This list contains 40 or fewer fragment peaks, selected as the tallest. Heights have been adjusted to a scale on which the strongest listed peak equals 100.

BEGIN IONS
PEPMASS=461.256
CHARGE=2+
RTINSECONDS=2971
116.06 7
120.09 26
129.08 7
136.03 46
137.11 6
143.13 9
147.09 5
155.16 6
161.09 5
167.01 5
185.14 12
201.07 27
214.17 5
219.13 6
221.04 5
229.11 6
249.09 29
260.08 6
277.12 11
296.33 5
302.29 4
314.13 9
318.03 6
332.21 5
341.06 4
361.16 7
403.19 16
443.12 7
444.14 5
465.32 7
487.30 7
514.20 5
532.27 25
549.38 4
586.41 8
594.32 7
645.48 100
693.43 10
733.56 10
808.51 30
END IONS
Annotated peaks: 185.14: y1 | 332.21: y2 | 403.19: y3 | 532.27: y4 | 645.48: y5 | 808.51: y6 | 277.12: b2 | 514.20: y4-18 | 249.09: a2 | 314.13: y2-18 or y5-18^2 | 120.09: immonium F | 136.03: immonium Y
Sequence: LYLEAFR(+10) (99%)
PTMs: a heavy SILAC label on R7 | Theoretical neutral mass: 920.4995 Da | Bonds covered: 6 of 6 | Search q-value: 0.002 | Protein's organism: Homo sapiens | Measured neutral mass: 920.497 Da

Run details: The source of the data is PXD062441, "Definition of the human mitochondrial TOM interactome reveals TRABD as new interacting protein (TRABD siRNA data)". Sample: Homo sapiens. Experimental condition: strain: HEK293 Flp-In T-REx; material: whole cell lysate; medium: SILAC DMEM high glucose with 10% dialyzed FBS; time: 72 h after siRNA transfection; silac mix: TRABD siRNA versus non-targeting siRNA. Peptides were generated by digestion with trypsin. The instrument in this experiment was Orbitrap Ascend; ions were fragmented by HCD. The fragment scans are low resolution (about ±0.5 m/z).